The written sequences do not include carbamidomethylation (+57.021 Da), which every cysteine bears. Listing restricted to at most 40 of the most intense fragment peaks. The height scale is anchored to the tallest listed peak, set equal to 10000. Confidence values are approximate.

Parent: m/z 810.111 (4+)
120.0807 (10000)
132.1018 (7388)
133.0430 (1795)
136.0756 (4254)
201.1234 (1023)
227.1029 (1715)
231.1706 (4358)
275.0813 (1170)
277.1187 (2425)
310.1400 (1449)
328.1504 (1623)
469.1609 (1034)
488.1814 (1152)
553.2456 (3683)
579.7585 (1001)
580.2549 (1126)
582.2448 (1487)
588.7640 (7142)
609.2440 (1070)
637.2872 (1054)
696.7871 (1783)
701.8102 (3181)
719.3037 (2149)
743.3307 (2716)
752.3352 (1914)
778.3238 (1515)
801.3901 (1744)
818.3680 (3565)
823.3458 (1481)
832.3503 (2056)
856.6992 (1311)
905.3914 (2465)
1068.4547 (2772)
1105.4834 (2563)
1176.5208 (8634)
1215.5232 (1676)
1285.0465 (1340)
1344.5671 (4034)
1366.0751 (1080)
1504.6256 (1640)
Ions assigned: 120.0807 imm(F); 132.1018 y1; 133.0430 imm(C(cam)); 136.0756 imm(Y); 227.1029 internal-PE; 231.1706 y2; 275.0813 b2; 277.1187 internal-FE; 310.1400 internal-PET-H2O; 328.1504 internal-PET; 469.1609 b4; 488.1814 internal-PETC; 553.2456 b10 2+; 579.7585 b11-H2O 2+; 580.2549 b11-NH3 2+; 582.2448 b5; 588.7640 b11 2+; 609.2440 internal-PVCDH; 637.2872 b12 2+; 701.8102 b13 2+; 719.3037 b6; 743.3307 b14-H2O 2+; 752.3352 b14 2+; 818.3680 b7; 823.3458 b15-H2O 2+; 832.3503 b15 2+; 856.6992 b23 3+; 1105.4834 b10; 1176.5208 b11; 1366.0751 b24 2+
ID: NCGHIHVGTEAPETCPVCDHPQAYFEVI
Assignment confidence: 0.99
Elemental formula: C139H205N39O45S3 | Explained intensity: 81% | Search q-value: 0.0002 | Taxon: Dehalobacter restrictus | Cleavage: one end was not made by the enzyme

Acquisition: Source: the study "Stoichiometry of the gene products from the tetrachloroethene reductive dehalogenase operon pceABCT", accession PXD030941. The sample under study is from Dehalobacter restrictus. The digest was prepared with trypsin. Precursors were fragmented using HCD; instrument: Orbitrap Exploris 480.